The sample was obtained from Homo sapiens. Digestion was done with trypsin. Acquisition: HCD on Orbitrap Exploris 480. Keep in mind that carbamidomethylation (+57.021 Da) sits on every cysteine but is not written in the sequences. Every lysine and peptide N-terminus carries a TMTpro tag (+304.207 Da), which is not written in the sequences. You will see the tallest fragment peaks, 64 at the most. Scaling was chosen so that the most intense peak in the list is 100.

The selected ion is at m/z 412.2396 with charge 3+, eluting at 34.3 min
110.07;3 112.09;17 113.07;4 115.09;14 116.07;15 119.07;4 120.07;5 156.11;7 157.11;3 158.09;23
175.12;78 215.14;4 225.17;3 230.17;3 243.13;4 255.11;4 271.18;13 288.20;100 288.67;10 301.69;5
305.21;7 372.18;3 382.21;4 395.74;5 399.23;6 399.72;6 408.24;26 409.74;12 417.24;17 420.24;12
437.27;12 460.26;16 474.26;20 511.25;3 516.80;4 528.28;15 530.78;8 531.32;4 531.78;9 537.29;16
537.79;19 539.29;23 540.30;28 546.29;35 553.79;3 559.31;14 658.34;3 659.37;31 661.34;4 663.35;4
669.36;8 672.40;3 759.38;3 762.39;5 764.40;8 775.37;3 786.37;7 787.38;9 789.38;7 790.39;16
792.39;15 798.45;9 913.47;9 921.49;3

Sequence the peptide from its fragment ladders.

Precursor record: m/z 412.2396 | charge 3+ | neutral mass 1233.697 Da.

y ladder, starting at 19.018 for water plus a proton, read from the C-terminus:
y1 175.12: +156.10 = R
y2 288.20: +113.08 = L/I
y3 417.24: +129.04 = E
y4 546.29: +129.05 = E
y5 659.37: +113.08 = L/I
Difference between MH+ and the last y ion: 575.33 = a gap that may be D + R, after taking off the terminal +304.21 (this step gives no order)

What the steps support is [575.33]LEELR; they leave the rest open. L is written for L/I.

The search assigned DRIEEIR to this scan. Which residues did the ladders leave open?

Gap 575.33 -> [TMTpro]-DR (575.335)
Calculated mass 1233.700 Da; observed 1233.697 Da.

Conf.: very likely, 95%
Peak annotations: y2 (288.20) | y1 (175.12) | y4 (546.29) | y5 (659.37) | y6^2 (408.24) | y1-17 (158.09) | b5^2 (474.26) | immonium R-17 (112.09) | y3 (417.24) | y4-18 (528.28) | b2-17 (559.31) | y2-17 (271.18) | b4^2 (409.74) | b1 (420.24) | b2^2 (288.67) | y6-17 (798.45) | cleaved tag (305.21) | y3-18 (399.23) | y6-17^2 (399.72) | int(IE-28) (215.14) | int(IE) (243.13) | b3-17 (672.40) | int(IEE) (372.18) | y1-18 (157.11)